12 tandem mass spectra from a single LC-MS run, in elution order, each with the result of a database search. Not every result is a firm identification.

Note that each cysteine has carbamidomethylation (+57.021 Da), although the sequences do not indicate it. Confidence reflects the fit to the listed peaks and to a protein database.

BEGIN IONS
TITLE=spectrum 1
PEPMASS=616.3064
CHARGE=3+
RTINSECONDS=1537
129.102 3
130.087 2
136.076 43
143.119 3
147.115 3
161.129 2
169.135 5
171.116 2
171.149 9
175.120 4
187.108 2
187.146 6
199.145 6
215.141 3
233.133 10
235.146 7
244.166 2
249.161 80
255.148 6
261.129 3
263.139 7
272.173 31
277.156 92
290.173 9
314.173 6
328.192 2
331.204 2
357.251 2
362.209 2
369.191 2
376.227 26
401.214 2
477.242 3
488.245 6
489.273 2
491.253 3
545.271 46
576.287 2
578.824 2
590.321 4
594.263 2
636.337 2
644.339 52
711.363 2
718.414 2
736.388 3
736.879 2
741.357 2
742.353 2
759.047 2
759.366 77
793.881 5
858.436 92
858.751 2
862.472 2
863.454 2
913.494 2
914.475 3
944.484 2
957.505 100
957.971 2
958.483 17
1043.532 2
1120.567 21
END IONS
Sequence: M(+15.99)LDAEDIVNTARPDE(+14.02)K (unlikely, 35%)
Assignments: {"y1": 147.115, "y2": 290.173, "y8": 944.484, "y9": 1043.532, "y10++": 578.824, "y11++": 636.337, "y13++": 736.388, "y13+++": 491.253, "y14++": 793.881, "b2": 261.129, "y1-H2O": 129.102, "y1-NH3": 130.087, "a2": 233.133}

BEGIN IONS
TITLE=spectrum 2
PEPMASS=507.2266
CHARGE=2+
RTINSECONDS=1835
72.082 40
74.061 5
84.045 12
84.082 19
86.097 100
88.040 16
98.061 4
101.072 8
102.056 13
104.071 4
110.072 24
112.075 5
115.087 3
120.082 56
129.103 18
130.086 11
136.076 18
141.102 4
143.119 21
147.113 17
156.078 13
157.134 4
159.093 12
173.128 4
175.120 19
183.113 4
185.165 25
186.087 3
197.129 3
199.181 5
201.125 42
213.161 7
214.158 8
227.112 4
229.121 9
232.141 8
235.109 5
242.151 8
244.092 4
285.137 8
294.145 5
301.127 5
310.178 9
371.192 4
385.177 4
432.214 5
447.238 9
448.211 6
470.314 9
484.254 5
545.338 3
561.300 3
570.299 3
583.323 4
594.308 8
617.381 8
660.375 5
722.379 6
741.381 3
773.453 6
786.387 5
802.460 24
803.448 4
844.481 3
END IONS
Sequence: (+27.99)-EDFFHYK (likely, 65%)
Assignments: {"y1": 147.113, "y2": 310.178, "y3": 447.238, "y4": 594.308, "y5": 741.381, "y5++": 371.192, "y1-H2O": 129.103, "y1-NH3": 130.086, "imm E-H2O": 84.045, "imm K-NH3": 84.082, "imm D": 88.040, "imm E": 102.056, "imm H": 110.072, "imm F": 120.082, "imm Y": 136.076}

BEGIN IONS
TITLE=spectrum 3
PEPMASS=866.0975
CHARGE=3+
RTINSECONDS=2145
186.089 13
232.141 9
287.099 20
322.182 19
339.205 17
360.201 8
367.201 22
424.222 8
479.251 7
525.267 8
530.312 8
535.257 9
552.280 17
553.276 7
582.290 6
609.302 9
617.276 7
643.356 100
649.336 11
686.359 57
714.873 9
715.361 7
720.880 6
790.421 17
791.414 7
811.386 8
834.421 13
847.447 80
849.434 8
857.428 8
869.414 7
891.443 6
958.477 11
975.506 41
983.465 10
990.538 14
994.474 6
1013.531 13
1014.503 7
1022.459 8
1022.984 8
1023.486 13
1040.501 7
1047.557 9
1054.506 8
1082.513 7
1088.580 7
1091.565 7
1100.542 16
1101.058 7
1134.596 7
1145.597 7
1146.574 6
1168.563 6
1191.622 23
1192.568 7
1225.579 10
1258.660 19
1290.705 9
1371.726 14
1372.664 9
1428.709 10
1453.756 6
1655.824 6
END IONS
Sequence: GQP(+15.99)GPVGPQGYNGP(+15.99)P(+15.99)GLQGFP(+15.99)GLQGR (likely, 65%)
Assignments: {"y2": 232.141, "y3": 360.201, "y5": 530.312, "y6": 643.356, "y6++": 322.182, "y7": 790.421, "y8": 847.447, "y8++": 424.222, "y9": 975.506, "y10": 1088.580, "y11": 1145.597, "y12": 1258.660, "y13": 1371.726, "y13++": 686.359, "y14": 1428.709, "y14++": 714.873, "y19++": 994.474, "y20++": 1022.984, "b2": 186.089, "b6": 552.280, "b7": 609.302, "b9": 834.421, "b10": 891.443, "b11": 1054.506, "b12": 1168.563, "b13": 1225.579, "y9-NH3": 958.477, "y20-NH3++": 1014.503, "b6-NH3": 535.257, "P(+15.99)GPV internal": 367.201, "P(+15.99)P(+15.99)GLQ internal": 525.267, "P(+15.99)P(+15.99)GLQG internal": 582.290, "y20++ iso1": 1023.486}

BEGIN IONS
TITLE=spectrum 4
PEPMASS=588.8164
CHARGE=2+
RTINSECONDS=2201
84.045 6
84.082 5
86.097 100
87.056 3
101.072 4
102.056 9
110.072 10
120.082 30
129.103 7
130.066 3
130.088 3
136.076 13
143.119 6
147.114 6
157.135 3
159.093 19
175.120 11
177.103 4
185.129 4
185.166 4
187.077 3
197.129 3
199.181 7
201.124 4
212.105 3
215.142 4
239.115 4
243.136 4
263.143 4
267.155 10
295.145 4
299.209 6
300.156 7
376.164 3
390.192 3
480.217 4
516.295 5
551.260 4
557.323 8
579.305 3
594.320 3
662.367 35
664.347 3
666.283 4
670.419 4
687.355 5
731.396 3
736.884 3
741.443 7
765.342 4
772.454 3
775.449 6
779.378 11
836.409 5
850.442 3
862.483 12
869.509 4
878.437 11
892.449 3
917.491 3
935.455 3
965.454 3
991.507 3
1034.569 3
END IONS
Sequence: AGWSLPVQYR (possible, 40%)
Assignments: {"y1": 175.120, "y5": 662.367, "y6": 775.449, "y7": 862.483, "a2": 101.072, "PV internal": 197.129, "SL internal": 201.124, "imm Q-NH3": 84.045, "imm L/I": 86.097, "imm Y": 136.076, "imm W": 159.093}

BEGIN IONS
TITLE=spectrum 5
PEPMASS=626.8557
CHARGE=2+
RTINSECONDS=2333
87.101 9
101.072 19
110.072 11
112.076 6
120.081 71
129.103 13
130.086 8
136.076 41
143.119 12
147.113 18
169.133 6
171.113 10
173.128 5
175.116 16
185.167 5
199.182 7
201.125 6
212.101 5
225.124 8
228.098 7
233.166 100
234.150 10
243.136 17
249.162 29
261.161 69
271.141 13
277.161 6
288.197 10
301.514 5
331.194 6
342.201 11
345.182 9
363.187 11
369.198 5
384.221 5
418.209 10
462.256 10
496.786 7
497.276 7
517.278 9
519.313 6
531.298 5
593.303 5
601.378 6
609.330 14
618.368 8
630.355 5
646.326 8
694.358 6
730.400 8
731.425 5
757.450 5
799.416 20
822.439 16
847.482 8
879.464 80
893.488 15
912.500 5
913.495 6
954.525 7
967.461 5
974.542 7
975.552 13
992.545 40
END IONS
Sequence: LFIGGK(+27.99)FVESK (probable, 90%)
Assignments: {"y1": 147.113, "y3": 363.187, "y4": 462.256, "y5": 609.330, "y7": 822.439, "y8": 879.464, "y9": 992.545, "b2": 261.161, "y1-H2O": 129.103, "y1-NH3": 130.086, "y3-H2O": 345.182, "y9-H2O": 974.542, "a2": 233.166, "IG-CO internal": 143.119, "IG internal": 171.113, "GGK(+27.99) internal": 271.141, "GGK(+27.99)F internal": 418.209, "imm F": 120.081}

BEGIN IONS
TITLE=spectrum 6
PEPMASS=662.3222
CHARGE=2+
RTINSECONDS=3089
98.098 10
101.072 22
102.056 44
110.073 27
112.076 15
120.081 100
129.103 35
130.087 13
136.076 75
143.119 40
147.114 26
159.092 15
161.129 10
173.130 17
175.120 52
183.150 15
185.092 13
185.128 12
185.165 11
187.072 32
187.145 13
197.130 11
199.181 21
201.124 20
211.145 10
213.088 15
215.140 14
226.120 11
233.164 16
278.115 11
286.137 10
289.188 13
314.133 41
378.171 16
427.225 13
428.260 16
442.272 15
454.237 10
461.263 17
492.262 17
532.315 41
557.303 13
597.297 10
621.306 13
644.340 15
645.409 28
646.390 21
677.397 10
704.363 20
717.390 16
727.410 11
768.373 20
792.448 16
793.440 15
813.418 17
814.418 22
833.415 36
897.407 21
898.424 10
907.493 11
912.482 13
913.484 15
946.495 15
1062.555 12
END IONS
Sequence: (+27.99)-VGEIEFEGLM(+15.99)R (probable, 85%)
Assignments: {"y1": 175.120, "y4": 492.262, "y5": 621.306, "y6": 768.373, "y7": 897.407, "b2": 185.092, "b3": 314.133, "b4": 427.225, "y4-CH4SO": 428.260, "y5-CH4SO": 557.303, "y7-CH4SO": 833.415, "a3": 286.137, "imm E": 102.056, "imm F": 120.081}

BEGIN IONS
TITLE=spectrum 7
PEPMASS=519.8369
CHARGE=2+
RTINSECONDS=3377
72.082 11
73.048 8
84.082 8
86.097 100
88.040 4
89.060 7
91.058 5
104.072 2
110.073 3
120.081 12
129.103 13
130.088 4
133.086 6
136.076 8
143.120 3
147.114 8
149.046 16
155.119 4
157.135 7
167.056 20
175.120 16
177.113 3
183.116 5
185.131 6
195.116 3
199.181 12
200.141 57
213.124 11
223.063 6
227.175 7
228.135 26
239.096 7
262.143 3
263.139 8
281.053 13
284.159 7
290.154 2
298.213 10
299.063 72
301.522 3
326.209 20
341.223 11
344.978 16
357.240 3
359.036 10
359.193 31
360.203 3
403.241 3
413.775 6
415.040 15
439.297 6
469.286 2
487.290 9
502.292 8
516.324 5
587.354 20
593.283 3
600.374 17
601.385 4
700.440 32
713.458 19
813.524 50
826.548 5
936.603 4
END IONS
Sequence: (+27.99)-IALLLKPDK (probable, 85%)
Assignments: {"y1": 147.114, "y2": 262.143, "y3": 359.193, "y4": 487.290, "y5": 600.374, "y6": 713.458, "y7": 826.548, "y7++": 413.775, "b2": 213.124, "b3": 326.209, "b4": 439.297, "y1-H2O": 129.103, "y1-NH3": 130.088, "y4-H2O": 469.286, "b2-H2O": 195.116, "a2": 185.131, "a3": 298.213, "imm K-NH3": 84.082, "imm L/I": 86.097, "imm D": 88.040}

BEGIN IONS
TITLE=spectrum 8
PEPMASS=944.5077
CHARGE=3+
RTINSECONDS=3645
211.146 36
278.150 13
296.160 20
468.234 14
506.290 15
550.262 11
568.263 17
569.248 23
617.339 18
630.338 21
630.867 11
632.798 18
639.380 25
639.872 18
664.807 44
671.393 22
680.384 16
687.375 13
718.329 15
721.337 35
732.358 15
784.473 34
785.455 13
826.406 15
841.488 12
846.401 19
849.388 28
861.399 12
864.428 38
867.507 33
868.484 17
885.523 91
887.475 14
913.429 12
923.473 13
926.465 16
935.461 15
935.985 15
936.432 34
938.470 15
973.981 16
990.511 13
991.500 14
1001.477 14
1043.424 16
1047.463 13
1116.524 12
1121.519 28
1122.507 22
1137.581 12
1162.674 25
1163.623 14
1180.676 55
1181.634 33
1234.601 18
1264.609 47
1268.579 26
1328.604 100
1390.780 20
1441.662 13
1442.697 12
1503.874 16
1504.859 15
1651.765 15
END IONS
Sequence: K(+14.02)AGWTIITPPTPIIPDDHPLWM(+15.99)SSK (unlikely, 35%)
Assignments: {"y7": 864.428, "y8": 1001.477, "y9": 1116.524, "y11": 1328.604, "y11++": 664.807, "y12": 1441.662, "y12++": 721.337, "y14++": 826.406, "y17++": 973.981, "y20++": 1137.581, "b6": 671.393, "b7": 784.473, "b8": 885.523, "b11": 1180.676, "b14": 1503.874, "y7-H2O": 846.401, "y11-CH4SO++": 632.798, "b8-H2O": 867.507, "b8-NH3": 868.484, "b11-H2O": 1162.674, "b11-NH3": 1163.623, "PI internal": 211.146, "TPP-H2O internal": 278.150, "TPP internal": 296.160}

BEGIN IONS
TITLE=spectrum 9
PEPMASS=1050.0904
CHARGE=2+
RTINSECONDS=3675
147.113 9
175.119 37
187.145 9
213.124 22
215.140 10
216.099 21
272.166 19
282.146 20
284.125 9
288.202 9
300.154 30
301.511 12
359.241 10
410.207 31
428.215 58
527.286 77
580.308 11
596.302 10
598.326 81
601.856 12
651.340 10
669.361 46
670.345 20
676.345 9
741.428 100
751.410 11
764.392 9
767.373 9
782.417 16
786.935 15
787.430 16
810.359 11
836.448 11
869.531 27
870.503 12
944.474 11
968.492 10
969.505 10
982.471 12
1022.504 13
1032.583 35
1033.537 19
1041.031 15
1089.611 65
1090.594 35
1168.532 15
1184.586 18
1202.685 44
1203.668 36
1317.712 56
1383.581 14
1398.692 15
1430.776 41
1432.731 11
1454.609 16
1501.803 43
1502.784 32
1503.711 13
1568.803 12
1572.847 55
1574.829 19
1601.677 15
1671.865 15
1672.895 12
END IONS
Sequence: (+27.99)-IASQVAALDLGYKPGVEAIR (probable, 90%)
Assignments: {"y1": 175.119, "y2": 288.202, "y3": 359.241, "y7": 741.428, "y8": 869.531, "y9": 1032.583, "y10": 1089.611, "y11": 1202.685, "y11++": 601.856, "y12": 1317.712, "y13": 1430.776, "y14++": 751.410, "y15": 1572.847, "y15++": 786.935, "b2": 213.124, "b3": 300.154, "b4": 428.215, "b5": 527.286, "b6": 598.326, "b7": 669.361, "b3-H2O": 282.146, "b4-H2O": 410.207, "b6-H2O": 580.308, "b7-H2O": 651.340, "a3": 272.166, "SQ internal": 216.099}

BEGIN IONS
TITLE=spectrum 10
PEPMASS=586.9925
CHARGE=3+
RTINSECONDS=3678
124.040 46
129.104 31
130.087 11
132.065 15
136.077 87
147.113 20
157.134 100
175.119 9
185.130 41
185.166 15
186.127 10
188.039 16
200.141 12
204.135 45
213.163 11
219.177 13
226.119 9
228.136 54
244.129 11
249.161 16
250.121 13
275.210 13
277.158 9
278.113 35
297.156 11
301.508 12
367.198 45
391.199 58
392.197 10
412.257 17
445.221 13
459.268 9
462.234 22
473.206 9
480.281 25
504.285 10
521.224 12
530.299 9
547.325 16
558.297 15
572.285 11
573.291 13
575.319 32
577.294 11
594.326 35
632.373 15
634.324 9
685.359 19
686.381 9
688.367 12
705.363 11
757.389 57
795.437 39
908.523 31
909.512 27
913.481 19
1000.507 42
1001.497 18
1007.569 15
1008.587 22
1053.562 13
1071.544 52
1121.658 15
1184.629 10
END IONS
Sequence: AILNYIASK(+27.99)YNLYGK (probable, 90%)
Assignments: {"y1": 147.113, "y2": 204.135, "y3": 367.198, "y4": 480.281, "y5": 594.326, "y6": 757.389, "y7": 913.481, "y8": 1000.507, "y9": 1071.544, "y10": 1184.629, "b2": 185.130, "b4": 412.257, "b5": 575.319, "y1-H2O": 129.104, "y1-NH3": 130.087, "y5-NH3": 577.294, "b5-NH3": 558.297, "b12-NH3++": 688.367, "a2": 157.134, "a5": 547.325, "LN-CO internal": 200.141, "SK(+27.99)-H2O internal": 226.119, "LN internal": 228.136, "SK(+27.99) internal": 244.129, "YI-CO internal": 249.161, "NY-CO internal": 250.121, "YI internal": 277.158, "NY internal": 278.113, "LNY internal": 391.199, "NYIA internal": 462.234, "ILNY internal": 504.285, "imm Y": 136.077}

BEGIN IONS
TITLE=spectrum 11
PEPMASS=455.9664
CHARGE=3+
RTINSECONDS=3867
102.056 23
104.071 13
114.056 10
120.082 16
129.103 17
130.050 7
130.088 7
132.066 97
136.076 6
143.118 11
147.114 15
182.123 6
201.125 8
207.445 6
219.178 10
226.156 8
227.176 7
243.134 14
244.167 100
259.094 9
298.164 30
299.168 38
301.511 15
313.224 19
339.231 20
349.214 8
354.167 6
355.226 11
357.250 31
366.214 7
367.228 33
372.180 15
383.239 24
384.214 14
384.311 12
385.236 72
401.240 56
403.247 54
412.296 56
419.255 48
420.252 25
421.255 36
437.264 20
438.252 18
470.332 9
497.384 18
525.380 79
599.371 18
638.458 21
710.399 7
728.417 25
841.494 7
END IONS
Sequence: K(+14.02)GIVLLEELLPK (probable, 90%)
Assignments: {"y1": 147.114, "y2": 244.167, "y3": 357.250, "y4": 470.332, "y5": 599.371, "y6": 728.417, "y7": 841.494, "y7++": 421.255, "b3": 313.224, "b4": 412.296, "b5": 525.380, "b6": 638.458, "y1-H2O": 129.103, "y1-NH3": 130.088, "y2-H2O": 226.156, "y6-H2O": 710.399, "a5": 497.384, "LEE-H2O internal": 354.167, "LEE internal": 372.180, "imm E": 102.056}

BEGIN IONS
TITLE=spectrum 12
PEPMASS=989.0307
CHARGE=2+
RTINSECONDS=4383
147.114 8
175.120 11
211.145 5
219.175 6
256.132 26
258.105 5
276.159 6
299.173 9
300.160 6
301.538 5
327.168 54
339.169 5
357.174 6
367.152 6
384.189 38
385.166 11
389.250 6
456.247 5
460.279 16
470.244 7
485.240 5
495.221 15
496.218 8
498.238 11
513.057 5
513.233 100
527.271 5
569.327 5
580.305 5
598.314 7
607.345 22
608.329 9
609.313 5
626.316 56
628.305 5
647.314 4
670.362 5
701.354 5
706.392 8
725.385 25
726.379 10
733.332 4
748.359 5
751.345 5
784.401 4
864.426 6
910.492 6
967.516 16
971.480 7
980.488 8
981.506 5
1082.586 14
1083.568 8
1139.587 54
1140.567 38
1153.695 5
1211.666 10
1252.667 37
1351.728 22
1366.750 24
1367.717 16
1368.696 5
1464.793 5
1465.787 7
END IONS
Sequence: (+27.99)-LNAGEIVIGDGGFVFALEK (probable, 90%)
Assignments: {"y1": 147.114, "y2": 276.159, "y4": 460.279, "y5": 607.345, "y8": 910.492, "y9": 967.516, "y11": 1139.587, "y12": 1252.667, "y13": 1351.728, "y14": 1464.793, "b2": 256.132, "b3": 327.168, "b4": 384.189, "b5": 513.233, "b6": 626.316, "b7": 725.385, "b5-H2O": 495.221, "a3": 299.173, "a5": 485.240, "p-NH3++": 980.488, "y14 iso1": 1465.787}

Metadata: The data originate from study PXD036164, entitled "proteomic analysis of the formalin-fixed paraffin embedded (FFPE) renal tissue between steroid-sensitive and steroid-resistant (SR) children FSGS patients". The sample material stems from Homo sapiens. Pediatric focal segmental glomerulosclerosis patients were compared by steroid response to find proteins and pathways linked to steroid resistance. Formalin-fixed paraffin-embedded renal biopsies from steroid-sensitive and steroid-resistant patients were profiled by label-free LC-MS/MS proteomics. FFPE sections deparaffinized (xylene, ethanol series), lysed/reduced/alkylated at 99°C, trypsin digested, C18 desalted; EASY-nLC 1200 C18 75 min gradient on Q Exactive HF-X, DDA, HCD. Recorded for this sample: material: kidney biopsy, formalin-fixed paraffin-embedded; clinical group: focal segmental glomerulosclerosis (children). The proteins had been digested by trypsin. Precursors were fragmented using HCD.